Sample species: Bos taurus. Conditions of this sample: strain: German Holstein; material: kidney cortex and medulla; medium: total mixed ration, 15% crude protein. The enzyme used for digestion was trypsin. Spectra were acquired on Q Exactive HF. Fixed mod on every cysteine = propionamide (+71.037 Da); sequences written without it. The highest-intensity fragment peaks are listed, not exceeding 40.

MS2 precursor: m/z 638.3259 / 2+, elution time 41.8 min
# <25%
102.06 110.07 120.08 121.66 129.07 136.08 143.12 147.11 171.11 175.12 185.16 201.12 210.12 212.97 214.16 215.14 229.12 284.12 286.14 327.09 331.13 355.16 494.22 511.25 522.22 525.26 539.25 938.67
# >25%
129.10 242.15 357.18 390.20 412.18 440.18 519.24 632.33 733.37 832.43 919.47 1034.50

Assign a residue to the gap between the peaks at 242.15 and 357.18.
Subtraction gives 115.03, which matches the residue mass of aspartate (D) (115.03).

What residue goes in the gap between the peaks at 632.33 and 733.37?
That is a gap of 101.04, so it matches threonine (T) (residue mass 101.05).

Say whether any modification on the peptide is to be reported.
No.

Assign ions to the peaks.
- y1, 147.11
- y3, 390.20
- y4, 519.24
- y5, 632.33
- y6, 733.37
- y7, 832.43
- y8, 919.47
- y9, 1034.50
- b2, 129.07
- b3, 242.15
- b4, 357.18
- y1-H2O, 129.10
- b6-H2O, 525.26
- a3, 214.16
- int. GI-CO, 143.12
- int. GI, 171.11
- int. VT, 201.12
- int. TL, 215.14
- int. ID, 229.12
- int. GID, 286.14
- immonium E, 102.06

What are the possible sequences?
  AGIDSVTLENEK - 99%

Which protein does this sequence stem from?
Plasmalemma vesicle associated protein (PLVAP, Q3ZC85), residues 292 to 303.